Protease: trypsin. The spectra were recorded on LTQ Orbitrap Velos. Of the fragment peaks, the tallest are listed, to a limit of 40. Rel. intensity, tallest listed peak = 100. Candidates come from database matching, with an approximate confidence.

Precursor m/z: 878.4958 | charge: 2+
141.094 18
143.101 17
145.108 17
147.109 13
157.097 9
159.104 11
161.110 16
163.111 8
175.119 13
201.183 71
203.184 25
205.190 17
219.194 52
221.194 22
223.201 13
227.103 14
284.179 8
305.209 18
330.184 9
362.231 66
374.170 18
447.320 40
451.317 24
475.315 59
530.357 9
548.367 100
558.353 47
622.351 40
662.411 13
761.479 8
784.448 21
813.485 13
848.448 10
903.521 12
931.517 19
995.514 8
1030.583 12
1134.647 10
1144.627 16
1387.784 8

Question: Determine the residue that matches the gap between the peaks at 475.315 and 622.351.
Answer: Gap 147.036: methionine (M) with oxidation, residue mass 147.035.

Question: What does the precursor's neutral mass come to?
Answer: Evaluating 2 × (m/z − 1.00728) gives 1754.977 Da.

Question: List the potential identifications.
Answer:
#1 (itraq8)-GLM(ox)PEFVNPK(itraq8) [99%]

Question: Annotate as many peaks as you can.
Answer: internal PE = 227.103, cleaved tag = 305.209, b(1) = 362.231, internal PEF = 374.170, a(2) = 447.320, y(1) = 451.317, b(2) = 475.315, y(2)-H2O = 530.357, y(2) = 548.367, b(3)-CH4SO = 558.353, b(3) = 622.351, y(3) = 662.411, y(4) = 761.479, b(5)-CH4SO = 784.448, b(5) = 848.448, b(6)-CH4SO = 931.517, b(6) = 995.514, b(7)-CH4SO = 1030.583, y(7) = 1134.647, b(8)-CH4SO = 1144.627

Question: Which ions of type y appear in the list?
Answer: y1, y2, y3, y4 and y7.

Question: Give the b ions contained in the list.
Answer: b1, b2, b3, b5 and b6.